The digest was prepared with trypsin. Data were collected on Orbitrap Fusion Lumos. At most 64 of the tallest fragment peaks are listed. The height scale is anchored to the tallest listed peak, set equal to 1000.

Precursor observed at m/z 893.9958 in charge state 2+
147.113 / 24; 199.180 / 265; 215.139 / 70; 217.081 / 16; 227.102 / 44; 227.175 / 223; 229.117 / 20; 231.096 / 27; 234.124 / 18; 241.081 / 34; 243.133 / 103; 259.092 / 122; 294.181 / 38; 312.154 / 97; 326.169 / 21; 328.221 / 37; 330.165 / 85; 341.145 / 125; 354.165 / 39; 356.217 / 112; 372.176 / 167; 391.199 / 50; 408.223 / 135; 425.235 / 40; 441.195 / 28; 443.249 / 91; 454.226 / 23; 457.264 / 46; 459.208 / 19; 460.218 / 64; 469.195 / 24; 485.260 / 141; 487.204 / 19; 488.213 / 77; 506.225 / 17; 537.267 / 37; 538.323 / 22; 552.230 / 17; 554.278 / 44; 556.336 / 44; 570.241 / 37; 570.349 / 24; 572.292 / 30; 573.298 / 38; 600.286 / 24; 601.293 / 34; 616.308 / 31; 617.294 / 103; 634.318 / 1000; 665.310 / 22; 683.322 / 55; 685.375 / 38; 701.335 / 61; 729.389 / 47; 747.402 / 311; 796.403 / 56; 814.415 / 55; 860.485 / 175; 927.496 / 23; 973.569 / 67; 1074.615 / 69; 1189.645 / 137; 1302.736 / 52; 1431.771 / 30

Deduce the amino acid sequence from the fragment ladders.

Precursor neutral mass is 1785.977 Da (m/z 893.9958, charge state 2+).

Take water plus a proton (19.018) as the start and read the y series from the C-terminus:
y1 147.113: +128.095 = K
y2 294.181: +147.068 = F
y3 408.223: +114.042 = N
y4 537.267: +129.044 = E
y5 634.318: +97.051 = P
y6 747.402: +113.084 = L/I
y7 860.485: +113.083 = L/I
y8 973.569: +113.084 = L/I
y9 1074.615: +101.046 = T
y10 1189.645: +115.030 = D
y11 1302.736: +113.091 = L/I
y12 1431.771: +129.035 = E
From the last y ion to the whole peptide (MH+): 355.21 = a stretch of undetermined residues

b ladder as read from the N-terminus, with a proton (1.007) as the base:
b2 227.175: +226.168 = a mass that would fit L/I + L/I
b3 356.217: +129.042 = E
b4 485.260: +129.043 = E
b 814.415: +329.155 = a stretch of undetermined residues
b 927.496: +113.081 = L/I

What the steps support is (226.168 Da)EELDTLLLPENFK; they leave the rest open. L = Leu or Ile.

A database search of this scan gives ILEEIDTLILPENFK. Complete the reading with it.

226.168 = IL (calculated 226.168)
Calculated mass 1785.976 Da; observed 1785.977 Da.

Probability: 99%
Ion assignments:
147.113  y1
199.180  a2
215.139  internal-TL
217.081  internal-DT
227.102  internal-PE
227.175  b2
229.117  internal-ID
231.096  internal-EE-CO
241.081  internal-EE-H2O
243.133  internal-LE
259.092  internal-EE
294.181  y2
312.154  internal-IDT-H2O
328.221  a3
330.165  internal-IDT
341.145  internal-PEN
354.165  internal-LEE-H2O
356.217  b3
372.176  internal-LEE
391.199  y3-NH3
408.223  y3
443.249  internal-IDTL
454.226  internal-LPEN
457.264  a4
459.208  internal-EIDT
485.260  b4
487.204  internal-EEID
488.213  internal-PENF
537.267  y4
616.308  y5-H2O
617.294  y5-NH3
634.318  y5
729.389  y6-H2O
747.402  y6
796.403  b7-H2O
814.415  b7
860.485  y7
927.496  b8
973.569  y8
1074.615  y9
1189.645  y10
1302.736  y11
1431.771  y12